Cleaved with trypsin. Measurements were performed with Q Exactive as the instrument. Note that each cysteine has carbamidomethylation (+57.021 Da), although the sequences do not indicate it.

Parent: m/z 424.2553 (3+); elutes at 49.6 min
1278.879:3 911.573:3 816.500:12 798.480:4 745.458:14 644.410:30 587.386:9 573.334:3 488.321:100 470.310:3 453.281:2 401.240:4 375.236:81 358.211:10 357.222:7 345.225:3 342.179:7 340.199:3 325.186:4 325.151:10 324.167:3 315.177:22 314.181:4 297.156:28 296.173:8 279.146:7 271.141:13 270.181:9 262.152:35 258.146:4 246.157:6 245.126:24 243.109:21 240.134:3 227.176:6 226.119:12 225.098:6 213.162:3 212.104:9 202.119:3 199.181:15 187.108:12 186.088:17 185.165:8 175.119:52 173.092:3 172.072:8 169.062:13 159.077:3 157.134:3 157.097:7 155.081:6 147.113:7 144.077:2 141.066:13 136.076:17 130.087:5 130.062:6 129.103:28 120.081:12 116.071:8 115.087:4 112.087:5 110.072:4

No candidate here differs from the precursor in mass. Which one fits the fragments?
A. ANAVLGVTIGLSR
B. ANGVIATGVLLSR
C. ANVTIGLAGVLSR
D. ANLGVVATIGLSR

Candidate B: ANGVIATGVLLSR. b and y ions matched in the spectrum: 5 for A, 11 for B, 4 for C and 5 for D.

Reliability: very high, 99%
Assigned peaks:
| m/z | ion |
|---|---|
| 112.087 | imm(R-NH3) |
| 129.103 | int. GV-CO |
| 141.066 | int. TG-H2O |
| 144.077 | int. NG-CO |
| 155.081 | int. AT-H2O |
| 157.097 | int. GV |
| 159.077 | int. TG |
| 169.062 | b2-NH3 |
| 172.072 | int. NG |
| 173.092 | int. AT |
| 175.119 | y1 |
| 185.165 | int. VI-CO |
| 186.088 | b2 |
| 199.181 | int. LL-CO |
| 213.162 | int. VI |
| 225.098 | b3-H2O |
| 227.176 | int. LL |
| 240.134 | int. TGV-H2O |
| 243.109 | b3 |
| 245.126 | y2-NH3 |
| 258.146 | int. TGV |
| 262.152 | y2 |
| 270.181 | int. GVI |
| 271.141 | int. NGV |
| 314.181 | a4 |
| 324.167 | b4-H2O |
| 325.151 | b4-NH3 |
| 342.179 | b4 |
| 357.222 | y3-H2O |
| 358.211 | y3-NH3 |
| 375.236 | y3 |
| 470.310 | y4-H2O |
| 488.321 | y4 |
| 587.386 | y5 |
| 644.410 | y6 |
| 745.458 | y7 |
| 798.480 | y8-H2O |
| 816.500 | y8 |
| 911.573 | y9-H2O |